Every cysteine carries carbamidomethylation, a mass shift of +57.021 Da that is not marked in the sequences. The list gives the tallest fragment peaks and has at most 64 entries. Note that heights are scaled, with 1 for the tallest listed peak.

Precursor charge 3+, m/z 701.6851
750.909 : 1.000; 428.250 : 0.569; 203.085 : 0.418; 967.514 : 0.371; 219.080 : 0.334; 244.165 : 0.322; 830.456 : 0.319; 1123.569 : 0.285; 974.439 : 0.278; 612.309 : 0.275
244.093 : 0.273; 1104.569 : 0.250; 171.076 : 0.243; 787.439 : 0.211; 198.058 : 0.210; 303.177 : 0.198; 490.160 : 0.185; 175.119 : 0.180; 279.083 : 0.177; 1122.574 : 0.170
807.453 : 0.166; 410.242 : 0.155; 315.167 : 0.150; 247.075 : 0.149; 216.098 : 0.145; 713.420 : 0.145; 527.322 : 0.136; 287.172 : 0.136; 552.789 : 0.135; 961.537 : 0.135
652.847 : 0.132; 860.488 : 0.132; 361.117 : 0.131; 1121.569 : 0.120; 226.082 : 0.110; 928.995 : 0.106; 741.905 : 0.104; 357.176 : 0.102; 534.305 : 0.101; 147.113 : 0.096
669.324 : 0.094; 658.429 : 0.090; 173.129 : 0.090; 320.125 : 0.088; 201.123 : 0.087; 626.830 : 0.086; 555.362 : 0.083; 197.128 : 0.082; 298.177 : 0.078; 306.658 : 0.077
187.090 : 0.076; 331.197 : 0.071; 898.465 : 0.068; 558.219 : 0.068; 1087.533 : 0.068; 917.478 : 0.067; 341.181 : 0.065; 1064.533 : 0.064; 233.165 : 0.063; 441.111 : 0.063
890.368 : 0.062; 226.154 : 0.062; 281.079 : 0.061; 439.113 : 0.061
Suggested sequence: DMNELPVTVHHGSMPIVAR
Confidence: very high
Modified residues: none
Calculated mass: 2102.0401 Da
Matched intensity: 37%
Cleavages seen: 10 of 18
Fragment assignments: 175.119 (y1+), 219.080 (a2+), 247.075 (b2+), 298.177 (int PVT), 357.176 (int NEL), 361.117 (b3+), 490.160 (b4+), 534.305 (int PVTVH), 552.789 (y10++), 555.362 (y5+), 652.847 (y12++), 741.905 (y14-H2O++), 750.909 (y14++), 807.453 (y15++), 830.456 (y8+), 928.995 (y17++), 967.514 (y9+), 1104.569 (y10+)
Probably co-isolated: M(+15.99)MCTFSVVPSPK, 2+, precursor 700.32. Ions: 147.113 (y1+), 244.165 (y2+), 279.083 (b2+), 331.197 (y3+), 428.250 (y4+), 439.113 (b3+), 527.322 (y5+), 713.420 (y7+), 860.488 (y8+), 961.537 (y9+), 1121.569 (y10+)

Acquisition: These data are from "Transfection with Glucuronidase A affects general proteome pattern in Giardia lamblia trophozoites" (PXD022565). Biological source: Giardia duodenalis assemblage B. Proteolysis: trypsin. Recorded with HCD fragmentation (instrument: Q Exactive HF).